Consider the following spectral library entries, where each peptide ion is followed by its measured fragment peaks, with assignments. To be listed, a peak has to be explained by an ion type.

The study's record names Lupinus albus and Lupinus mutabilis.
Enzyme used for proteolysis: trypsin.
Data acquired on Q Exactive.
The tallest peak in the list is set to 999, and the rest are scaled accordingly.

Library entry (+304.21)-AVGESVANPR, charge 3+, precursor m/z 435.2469
175.121 155 = y1
255.146 346 = y2-NH3
272.174 205 = y2
305.212 230 = tag ion
348.253 92 = a1
376.249 999 = b1
386.210 163 = y3
447.324 75 = a2
457.254 752 = y4
475.313 307 = b2
532.333 279 = b3
556.321 205 = y5
643.354 457 = y6
661.381 138 = b4
730.402 176 = b5-H2O
748.415 112 = b5
811.407 77 = y8-H2O
829.419 209 = y8
Certainty: 0.99